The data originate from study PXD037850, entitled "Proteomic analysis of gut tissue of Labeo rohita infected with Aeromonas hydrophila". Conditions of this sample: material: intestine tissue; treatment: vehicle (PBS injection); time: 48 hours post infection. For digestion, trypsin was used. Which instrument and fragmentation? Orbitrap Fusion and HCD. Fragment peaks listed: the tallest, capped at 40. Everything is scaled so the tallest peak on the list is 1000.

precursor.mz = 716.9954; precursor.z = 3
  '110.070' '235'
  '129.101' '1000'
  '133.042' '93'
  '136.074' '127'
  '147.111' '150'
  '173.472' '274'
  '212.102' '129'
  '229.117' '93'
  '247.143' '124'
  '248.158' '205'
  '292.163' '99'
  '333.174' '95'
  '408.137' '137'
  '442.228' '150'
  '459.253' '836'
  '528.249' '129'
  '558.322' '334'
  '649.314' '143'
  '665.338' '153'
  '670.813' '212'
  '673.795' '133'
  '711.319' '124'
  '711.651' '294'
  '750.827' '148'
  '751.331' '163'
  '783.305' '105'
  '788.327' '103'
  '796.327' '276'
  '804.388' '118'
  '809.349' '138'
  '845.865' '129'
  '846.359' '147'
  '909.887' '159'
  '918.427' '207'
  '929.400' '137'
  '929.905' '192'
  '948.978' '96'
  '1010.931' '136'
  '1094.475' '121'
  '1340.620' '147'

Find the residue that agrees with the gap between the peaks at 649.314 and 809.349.
Measured gap 160.035 versus residue mass 160.031: a match to cysteine (C) with carbamidomethylation.

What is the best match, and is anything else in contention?
KYEDIC(cam)PSTHNMDVPNTK
Confidence: 99%

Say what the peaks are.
{"129.101": "y1-H2O", "459.253": "y4", "558.322": "y5", "711.651": "precursor-NH3(3+) M+1", "796.327": "b13(2+)", "110.070": "imm H", "670.813": "y12(2+)", "918.427": "y8", "248.158": "y2", "929.905": "y16(2+) M+1", "751.331": "y13(2+) M+1", "147.111": "y1", "442.228": "y4-NH3", "750.827": "y13(2+)", "846.359": "b14(2+) M+1", "1340.620": "y12", "649.314": "b5", "809.349": "b6", "929.400": "y16(2+)", "408.137": "int. YED", "1010.931": "y17(2+)", "528.249": "y9(2+)", "212.102": "int. PN", "845.865": "b14(2+)", "136.074": "imm Y", "711.319": "precursor-NH3(3+)", "1094.475": "b9", "804.388": "y7", "292.163": "b2", "133.042": "imm C(cam)", "229.117": "int. DI"}

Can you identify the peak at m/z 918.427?
The peak at m/z 918.427 is y8: the last 8 residues (NMDVPNTK), charge 1+.